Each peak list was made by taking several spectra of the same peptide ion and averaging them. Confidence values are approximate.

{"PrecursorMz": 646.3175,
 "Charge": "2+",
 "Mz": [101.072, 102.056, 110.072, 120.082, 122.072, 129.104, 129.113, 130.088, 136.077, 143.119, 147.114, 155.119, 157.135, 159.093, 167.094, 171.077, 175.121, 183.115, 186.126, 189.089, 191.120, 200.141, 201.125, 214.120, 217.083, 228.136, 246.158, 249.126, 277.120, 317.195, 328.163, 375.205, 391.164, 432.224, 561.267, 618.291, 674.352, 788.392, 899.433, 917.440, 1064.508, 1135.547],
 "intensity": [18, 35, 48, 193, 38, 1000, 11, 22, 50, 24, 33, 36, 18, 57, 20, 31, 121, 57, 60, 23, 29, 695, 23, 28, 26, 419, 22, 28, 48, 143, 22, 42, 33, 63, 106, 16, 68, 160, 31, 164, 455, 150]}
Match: (cam)-VAFENIEDAAR
Probability: 0.99
Molecular formula: C55H86N16O20
Bonds covered: 10 of 10
Source protein: Adenosine deaminase (add, P22333)
Position in protein: 79-89
Taxon: Escherichia coli
Order not shown by the fragments: none
What each peak is:
- 102.056: E immonium
- 120.082: F immonium
- 129.104: a1
- 129.113: R immonium
- 175.121: y1
- 200.141: a2
- 228.136: b2
- 246.158: y2
- 249.126: int(FE-CO)
- 277.120: int(FE)
- 317.195: y3
- 375.205: b3
- 391.164: int(FEN)
- 432.224: y4
- 561.267: y5
- 618.291: b5
- 674.352: y6
- 788.392: y7
- 899.433: y8-H2O
- 917.440: y8
- 1064.508: y9
- 1135.547: y10

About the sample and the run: This sample is of Escherichia coli origin. Method used for fragmentation: HCD.